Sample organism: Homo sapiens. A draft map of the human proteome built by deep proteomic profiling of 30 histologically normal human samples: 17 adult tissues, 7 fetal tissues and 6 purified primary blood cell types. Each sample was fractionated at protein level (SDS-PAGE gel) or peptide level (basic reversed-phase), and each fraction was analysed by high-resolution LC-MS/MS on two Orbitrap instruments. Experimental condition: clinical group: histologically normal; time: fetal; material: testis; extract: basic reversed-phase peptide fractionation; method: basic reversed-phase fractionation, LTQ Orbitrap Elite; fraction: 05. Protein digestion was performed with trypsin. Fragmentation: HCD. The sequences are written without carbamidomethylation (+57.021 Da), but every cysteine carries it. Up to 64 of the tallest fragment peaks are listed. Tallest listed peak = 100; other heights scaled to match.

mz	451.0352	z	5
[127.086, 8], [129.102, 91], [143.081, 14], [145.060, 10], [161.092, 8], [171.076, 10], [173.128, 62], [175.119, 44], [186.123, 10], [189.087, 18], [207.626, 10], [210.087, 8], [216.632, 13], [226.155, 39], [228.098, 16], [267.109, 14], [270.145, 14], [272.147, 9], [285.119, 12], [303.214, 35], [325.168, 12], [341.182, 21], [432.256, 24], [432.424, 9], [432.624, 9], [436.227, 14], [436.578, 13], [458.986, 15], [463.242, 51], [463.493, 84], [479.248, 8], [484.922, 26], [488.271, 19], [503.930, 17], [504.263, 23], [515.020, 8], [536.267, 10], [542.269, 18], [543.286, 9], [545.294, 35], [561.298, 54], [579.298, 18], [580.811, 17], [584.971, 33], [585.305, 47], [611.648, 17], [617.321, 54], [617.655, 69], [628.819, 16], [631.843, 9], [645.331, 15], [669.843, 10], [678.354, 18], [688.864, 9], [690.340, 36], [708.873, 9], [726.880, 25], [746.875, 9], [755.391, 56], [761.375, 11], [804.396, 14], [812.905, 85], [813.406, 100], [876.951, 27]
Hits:
1) GGSTVPKDGPVRPQNAEEEKR, secure
Modifications: none
Elemental formula: C93H155N31O34
Monoisotopic mass: 2250.1353 Da
Error: +1.9 ppm
Intensity explained: 63%
Protein's organism: Homo sapiens
Matched peaks:
[127.086, 8] "?", [129.102, 91] "?", [143.081, 14] "?", [145.060, 10] "internal GS", [161.092, 8] "internal ST-28", [171.076, 10] "internal ST-18", [173.128, 62] "?", [175.119, 44] "y1", [186.123, 10] "?", [189.087, 18] "internal ST", [207.626, 10] "y3-18^2+", [210.087, 8] "?", [216.632, 13] "y3^2+", [226.155, 39] "internal PK", [228.098, 16] "?", [267.109, 14] "?", [270.145, 14] "?", [272.147, 9] "y4-18^2+", [285.119, 12] "b4-18", [303.214, 35] "y2", [325.168, 12] "?", [341.182, 21] "internal PKD", [432.256, 24] "y3", [432.424, 9] "?", [432.624, 9] "?", [436.227, 14] "?", [436.578, 13] "?", [458.986, 15] "?", [463.242, 51] "?", [463.493, 84] "?", [479.248, 8] "?", [484.922, 26] "y12^3+", [488.271, 19] "?", [503.930, 17] "y13^3+", [504.263, 23] "y13^3+ iso1", [515.020, 8] "?", [536.267, 10] "?", [542.269, 18] "y14^3+", [543.286, 9] "y4-18", [545.294, 35] "?", [561.298, 54] "y4", [579.298, 18] "?", [580.811, 17] "?", [584.971, 33] "y15^3+", [585.305, 47] "y15^3+ iso1", [611.648, 17] "?", [617.321, 54] "y16^3+", [617.655, 69] "y16^3+ iso1", [628.819, 16] "y10^2+", [631.843, 9] "?", [645.331, 15] "?", [669.843, 10] "y11-17^2+", [678.354, 18] "y11^2+", [688.864, 9] "b14^2+", [690.340, 36] "y5", [708.873, 9] "?", [726.880, 25] "y12^2+", [746.875, 9] "y13-17^2+", [755.391, 56] "y13^2+", [761.375, 11] "y6", [804.396, 14] "y14-17^2+", [812.905, 85] "y14^2+", [813.406, 100] "y14^2+ iso1", [876.951, 27] "y15^2+"